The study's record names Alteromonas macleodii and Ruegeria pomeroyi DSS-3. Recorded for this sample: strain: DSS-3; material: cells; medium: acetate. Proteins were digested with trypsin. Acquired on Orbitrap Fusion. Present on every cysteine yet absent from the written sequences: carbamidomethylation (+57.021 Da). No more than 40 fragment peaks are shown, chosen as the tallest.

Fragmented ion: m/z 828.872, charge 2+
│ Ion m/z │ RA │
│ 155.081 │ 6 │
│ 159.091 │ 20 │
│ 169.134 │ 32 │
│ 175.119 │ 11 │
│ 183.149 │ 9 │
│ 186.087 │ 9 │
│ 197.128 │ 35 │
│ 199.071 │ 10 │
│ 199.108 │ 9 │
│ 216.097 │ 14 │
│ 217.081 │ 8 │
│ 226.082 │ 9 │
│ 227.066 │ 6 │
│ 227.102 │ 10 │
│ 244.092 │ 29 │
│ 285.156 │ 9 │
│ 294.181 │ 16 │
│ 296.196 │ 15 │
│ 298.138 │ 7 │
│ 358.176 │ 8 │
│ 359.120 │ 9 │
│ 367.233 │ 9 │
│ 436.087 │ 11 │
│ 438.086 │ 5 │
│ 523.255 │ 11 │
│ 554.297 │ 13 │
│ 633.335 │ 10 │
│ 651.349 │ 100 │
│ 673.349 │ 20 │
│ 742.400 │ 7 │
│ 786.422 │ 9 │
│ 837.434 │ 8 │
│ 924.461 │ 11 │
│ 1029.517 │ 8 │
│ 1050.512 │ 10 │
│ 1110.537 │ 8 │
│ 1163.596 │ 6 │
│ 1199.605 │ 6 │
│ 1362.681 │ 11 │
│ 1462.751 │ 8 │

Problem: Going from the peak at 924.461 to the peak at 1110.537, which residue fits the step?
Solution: The residue matching the gap of 186.076 is tryptophan (W), residue mass 186.079.

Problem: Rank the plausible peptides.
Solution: NEDTSWSWPPYFK (0.99)

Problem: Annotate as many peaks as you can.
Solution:
294.181: y2
554.297: y4
651.349: y5
837.434: y6
924.461: y7
1110.537: y8
244.092: b2
359.120: b3
226.082: b2-H2O
227.066: b2-NH3
216.097: a2
199.071: int. DT-H2O
217.081: int. DT
358.176: int. PPY
159.091: Imm-W